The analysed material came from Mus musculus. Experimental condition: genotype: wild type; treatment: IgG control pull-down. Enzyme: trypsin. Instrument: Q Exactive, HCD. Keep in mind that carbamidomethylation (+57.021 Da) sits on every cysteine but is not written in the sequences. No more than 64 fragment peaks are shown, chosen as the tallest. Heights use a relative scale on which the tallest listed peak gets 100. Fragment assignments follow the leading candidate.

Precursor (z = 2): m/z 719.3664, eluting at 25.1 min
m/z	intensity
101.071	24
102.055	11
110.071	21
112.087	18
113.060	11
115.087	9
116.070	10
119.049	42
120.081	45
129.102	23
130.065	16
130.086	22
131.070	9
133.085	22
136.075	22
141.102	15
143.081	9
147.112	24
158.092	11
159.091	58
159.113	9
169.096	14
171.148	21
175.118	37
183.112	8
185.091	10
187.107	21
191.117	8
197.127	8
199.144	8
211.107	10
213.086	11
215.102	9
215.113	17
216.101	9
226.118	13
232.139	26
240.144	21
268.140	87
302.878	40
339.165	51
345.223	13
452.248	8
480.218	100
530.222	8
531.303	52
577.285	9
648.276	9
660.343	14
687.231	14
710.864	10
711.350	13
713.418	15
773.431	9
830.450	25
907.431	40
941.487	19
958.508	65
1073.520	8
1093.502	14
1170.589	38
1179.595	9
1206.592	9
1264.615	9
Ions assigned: 101.071 Imm-Q, 102.055 Imm-E, 112.087 Imm-R-NH3, 158.092 y1-NH3+, 159.091 Imm-W, 175.118 y1+, 185.091 PD-CO internal, 213.086 PD internal, 215.113 y2-NH3+, 232.139 y2+, 240.144 a2+, 268.140 b2+, 345.223 y3+, 480.218 b4+, 531.303 y4+, 577.285 y10-NH3++, 648.276 b6-NH3+, 660.343 y5+, 773.431 y6+, 830.450 y7+, 907.431 b8+, 941.487 y8-NH3+, 958.508 y8+, 1093.502 b9+, 1170.589 y10+, 1206.592 b10+
Proposed sequence: (-17.03)-QRPDQGLEWIGR [0.99]
PTMs: cyclisation to pyroglutamate on the N-terminus | Chemical formula: C63H96N20O19 | Precursor error: +1.5 ppm | Matched intensity: 55% | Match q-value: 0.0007 | Protein's organism: Mus musculus | Neutral mass: 1436.718 Da | Order taken from the database: Q1-R2, P3-D4